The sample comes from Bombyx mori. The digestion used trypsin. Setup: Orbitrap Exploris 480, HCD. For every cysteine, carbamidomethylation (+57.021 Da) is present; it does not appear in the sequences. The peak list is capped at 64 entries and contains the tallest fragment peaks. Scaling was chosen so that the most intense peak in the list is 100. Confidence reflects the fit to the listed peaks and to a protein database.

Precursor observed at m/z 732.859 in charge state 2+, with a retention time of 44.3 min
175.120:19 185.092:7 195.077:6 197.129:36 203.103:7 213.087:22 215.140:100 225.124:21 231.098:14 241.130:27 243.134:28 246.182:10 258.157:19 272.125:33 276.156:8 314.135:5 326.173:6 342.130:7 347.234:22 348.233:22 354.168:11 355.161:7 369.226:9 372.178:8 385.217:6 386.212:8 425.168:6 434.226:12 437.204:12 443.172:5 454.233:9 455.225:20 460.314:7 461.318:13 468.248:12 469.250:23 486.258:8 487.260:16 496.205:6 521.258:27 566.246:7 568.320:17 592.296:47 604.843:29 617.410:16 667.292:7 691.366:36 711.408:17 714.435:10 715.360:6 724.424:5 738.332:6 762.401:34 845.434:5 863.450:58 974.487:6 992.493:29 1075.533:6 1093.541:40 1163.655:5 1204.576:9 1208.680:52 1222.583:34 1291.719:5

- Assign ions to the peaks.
  276.156 y2 +EK; 434.226 y4 +SA; 521.258 y5 +S; 592.296 y6 +A; 691.366 y7 +V; 762.401 y8 +A; 863.450 y9 +T; 992.493 y10 +E; 1093.541 y11 +T; 1222.583 y12 +E; 243.134 b2 +EI; 372.178 b3 +E; 845.434 y9-H2O; 974.487 y10-H2O; 1075.533 y11-H2O; 1204.576 y12-H2O; 225.124 b2-H2O; 354.168 b3-H2O; 215.140 a2; 203.103 int(ET-CO); 213.087 int(ET-H2O); 231.098 int(ET)

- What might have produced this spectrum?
  EIETETAVASSAEK (firm, 99%)

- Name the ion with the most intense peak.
  The m/z 215.140 peak is a2, meaning the first 2 residues (EI), charge 1+, minus CO.